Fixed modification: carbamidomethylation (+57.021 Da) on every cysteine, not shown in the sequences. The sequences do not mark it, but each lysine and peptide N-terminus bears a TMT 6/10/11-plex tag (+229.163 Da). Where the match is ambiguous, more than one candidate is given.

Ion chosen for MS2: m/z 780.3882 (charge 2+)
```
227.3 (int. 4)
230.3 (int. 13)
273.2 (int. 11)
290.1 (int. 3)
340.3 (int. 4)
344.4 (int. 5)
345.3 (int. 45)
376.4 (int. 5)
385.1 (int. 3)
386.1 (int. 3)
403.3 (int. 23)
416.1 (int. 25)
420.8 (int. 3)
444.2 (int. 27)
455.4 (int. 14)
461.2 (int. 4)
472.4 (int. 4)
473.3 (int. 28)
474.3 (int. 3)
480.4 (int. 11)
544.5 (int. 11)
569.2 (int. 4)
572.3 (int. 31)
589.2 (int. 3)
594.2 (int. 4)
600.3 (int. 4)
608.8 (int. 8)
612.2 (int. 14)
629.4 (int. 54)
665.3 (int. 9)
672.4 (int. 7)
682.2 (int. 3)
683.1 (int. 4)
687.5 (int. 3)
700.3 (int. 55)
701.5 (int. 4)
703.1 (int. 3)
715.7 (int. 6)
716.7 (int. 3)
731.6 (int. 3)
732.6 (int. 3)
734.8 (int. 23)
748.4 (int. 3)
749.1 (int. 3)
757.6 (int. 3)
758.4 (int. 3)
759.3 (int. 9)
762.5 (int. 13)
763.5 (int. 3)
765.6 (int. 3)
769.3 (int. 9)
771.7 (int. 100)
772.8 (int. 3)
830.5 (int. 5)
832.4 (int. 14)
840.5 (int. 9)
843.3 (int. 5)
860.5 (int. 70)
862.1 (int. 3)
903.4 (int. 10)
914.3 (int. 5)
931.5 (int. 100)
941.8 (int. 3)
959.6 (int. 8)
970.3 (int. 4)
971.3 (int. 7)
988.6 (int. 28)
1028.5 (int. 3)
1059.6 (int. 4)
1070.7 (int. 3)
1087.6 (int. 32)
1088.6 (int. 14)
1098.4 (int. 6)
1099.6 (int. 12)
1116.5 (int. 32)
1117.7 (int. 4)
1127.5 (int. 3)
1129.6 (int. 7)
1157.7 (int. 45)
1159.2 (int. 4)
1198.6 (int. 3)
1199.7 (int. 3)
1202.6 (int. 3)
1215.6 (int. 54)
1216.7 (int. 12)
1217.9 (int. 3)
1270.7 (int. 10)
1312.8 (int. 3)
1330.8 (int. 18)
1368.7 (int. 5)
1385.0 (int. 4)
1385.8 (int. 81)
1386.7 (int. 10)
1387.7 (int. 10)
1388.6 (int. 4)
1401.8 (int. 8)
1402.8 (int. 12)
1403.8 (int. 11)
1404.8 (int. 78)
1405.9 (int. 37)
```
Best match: DVQQCAPEIDR
ID confidence: 99%
PTMs: only the fixed ones | Molecular formula: C61[13C]4H107N18[15N]O23S | Bond coverage: 10 of 10 | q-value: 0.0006 | Taxon: Paratrimastix pyriformis | Neutral mass: 1558.762 Da | Residues the ladder does not order: none
Ion assignments: y_2 = 290.1, y_3 = 403.3, y_5 = 629.4, y_6 = 700.3, y_7 = 860.5, y_8 = 988.6, y_9 = 1116.5, y_10 = 1215.6, b_1 = 345.3, b_2 = 444.2, b_3 = 572.3, b_6 = 931.5, b_7 = 1028.5, b_8 = 1157.7, b_9 = 1270.7, b_10 = 1385.8, y_2-NH3 = 273.2, y_9-NH3 = 1099.6, y_10-NH3 = 1198.6, b_10-NH3 = 1368.7, a_3 = 544.5, a_4 = 672.4, a_8 = 1129.6, p-H2O++ = 771.7, y_6 iso1 = 701.5, y_9 iso1 = 1117.7, y_10-NH3 iso1 = 1199.7, y_10 iso1 = 1216.7, b_10 iso1 = 1386.7

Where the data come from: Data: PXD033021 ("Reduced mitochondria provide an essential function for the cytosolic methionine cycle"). The origin of the sample is Paratrimastix pyriformis. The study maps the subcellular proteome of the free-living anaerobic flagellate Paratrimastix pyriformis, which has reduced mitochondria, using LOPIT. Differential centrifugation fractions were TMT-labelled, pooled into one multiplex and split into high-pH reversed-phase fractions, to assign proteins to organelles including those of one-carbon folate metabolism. The sample: material: cells; tmt channels: differential centrifugation subcellular fractions (LOPIT). The proteins underwent trypsin digestion. Which instrument and fragmentation? Orbitrap Fusion and CID. Fragment m/z values are accurate only to about 0.5.